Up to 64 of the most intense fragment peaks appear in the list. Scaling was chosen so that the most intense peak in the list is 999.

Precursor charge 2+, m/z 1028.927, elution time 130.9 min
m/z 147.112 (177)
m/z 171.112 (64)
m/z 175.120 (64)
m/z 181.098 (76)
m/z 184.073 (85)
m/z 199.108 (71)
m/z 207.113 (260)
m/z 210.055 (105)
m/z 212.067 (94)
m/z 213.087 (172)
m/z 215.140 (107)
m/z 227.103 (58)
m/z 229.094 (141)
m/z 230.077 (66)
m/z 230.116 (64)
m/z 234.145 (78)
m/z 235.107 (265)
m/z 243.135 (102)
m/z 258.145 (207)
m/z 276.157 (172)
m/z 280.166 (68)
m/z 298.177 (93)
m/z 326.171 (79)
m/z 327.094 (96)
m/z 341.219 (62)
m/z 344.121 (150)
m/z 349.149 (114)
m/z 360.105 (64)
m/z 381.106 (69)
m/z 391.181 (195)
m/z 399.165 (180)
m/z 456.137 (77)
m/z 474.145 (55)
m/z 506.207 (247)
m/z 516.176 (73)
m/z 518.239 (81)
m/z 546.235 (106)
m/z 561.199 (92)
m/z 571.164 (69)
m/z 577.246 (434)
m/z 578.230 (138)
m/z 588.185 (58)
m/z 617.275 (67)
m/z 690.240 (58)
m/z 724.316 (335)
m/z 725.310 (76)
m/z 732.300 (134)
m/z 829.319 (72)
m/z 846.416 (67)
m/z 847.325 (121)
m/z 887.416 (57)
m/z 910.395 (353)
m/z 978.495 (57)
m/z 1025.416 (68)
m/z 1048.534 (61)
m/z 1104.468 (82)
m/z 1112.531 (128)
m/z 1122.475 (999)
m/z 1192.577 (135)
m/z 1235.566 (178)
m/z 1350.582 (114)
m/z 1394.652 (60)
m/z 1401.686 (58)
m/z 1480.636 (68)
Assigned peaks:
147.112: y1 +K
276.157: y2 +E
391.181: y3 +D
506.207: y4 +D
577.246: y5 +A
724.316: y6 +F
910.395: y7 +W
1025.416: y8 +D
1122.475: y9 +P
1235.566: y10 +L
1350.582: y11 +D
235.107: b2 +YA
349.149: b3 +N
258.145: y2-H2O
1104.468: y9-H2O
561.199: b5-NH3
690.240: b6-NH3
207.113: a2
213.087: PD internal
229.094: NN internal
230.077: ND internal
326.171: DLP internal
344.121: NND internal
360.105: DED internal
399.165: PDW internal
474.145: NDED internal
546.235: PDWF internal
617.275: PDWFA internal
732.300: PDWFAD internal
Best match: YANNDEDLPDWFADDEK
ID confidence: 0.99
Mods: none; Protein match: Putative rRNA methyltransferase (CELE_H06I04.3, Q9N5N9); Organism: Caenorhabditis elegans; Neutral mass: 2055.839 Da; Residues whose order the peaks leave open: Y1-A2, N4-E6

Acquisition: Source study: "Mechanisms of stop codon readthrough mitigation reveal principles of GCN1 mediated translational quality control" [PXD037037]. Species in the dataset: Caenorhabditis elegans and Homo sapiens. Proteins were cut into peptides with trypsin. Precursors were fragmented using HCD; instrument: Q Exactive HF.